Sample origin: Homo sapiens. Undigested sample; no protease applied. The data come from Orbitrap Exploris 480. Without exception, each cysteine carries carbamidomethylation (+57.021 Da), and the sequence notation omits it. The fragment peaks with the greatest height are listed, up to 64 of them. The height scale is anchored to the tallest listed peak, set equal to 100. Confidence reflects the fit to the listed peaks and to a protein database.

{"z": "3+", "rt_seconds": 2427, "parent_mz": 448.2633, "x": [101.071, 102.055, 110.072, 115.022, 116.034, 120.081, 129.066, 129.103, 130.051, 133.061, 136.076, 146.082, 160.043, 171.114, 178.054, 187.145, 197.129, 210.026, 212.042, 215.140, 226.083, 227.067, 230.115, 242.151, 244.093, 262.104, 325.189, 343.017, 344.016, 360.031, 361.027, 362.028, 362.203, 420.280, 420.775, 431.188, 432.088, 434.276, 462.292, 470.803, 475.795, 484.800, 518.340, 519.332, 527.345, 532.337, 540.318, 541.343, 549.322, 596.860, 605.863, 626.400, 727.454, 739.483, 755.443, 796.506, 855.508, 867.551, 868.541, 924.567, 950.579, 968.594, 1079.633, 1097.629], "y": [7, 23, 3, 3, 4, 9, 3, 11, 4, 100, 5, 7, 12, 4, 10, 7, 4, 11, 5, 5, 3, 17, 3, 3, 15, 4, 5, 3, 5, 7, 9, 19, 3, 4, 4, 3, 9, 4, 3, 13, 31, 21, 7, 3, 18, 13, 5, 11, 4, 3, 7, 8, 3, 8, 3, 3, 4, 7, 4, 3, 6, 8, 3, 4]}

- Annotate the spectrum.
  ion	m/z
y1	133.061
y2	262.104
b5	626.400
b6	739.483
b7	796.506
b8	867.551
b8++	434.276
b9	968.594
b9++	484.800
b10++	541.343
b11++	605.863
y1-NH3	116.034
y2-H2O	244.093
b9-H2O	950.579
b9-H2O++	475.795
b10-H2O++	532.337
b11-H2O++	596.860
internal-GA-CO	101.071
internal-GA	129.066
internal-LG	171.114
internal-TI-CO	187.145
internal-TI-H2O	197.129
internal-TI	215.140
internal-GAT	230.115
internal-LGA	242.151
Imm-E	102.055

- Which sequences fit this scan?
  LRDKILGATIEN, probability 0.99

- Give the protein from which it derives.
  Keratin, type I cytoskeletal 19 (KRT19, P08727), residues 137 to 148.

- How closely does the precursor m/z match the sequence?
  +4.8 ppm, based on a calculated m/z of 448.2611.

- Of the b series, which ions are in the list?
  b5, b6, b7, b8, b9, b10 and b11.

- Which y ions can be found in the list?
  y1 and y2.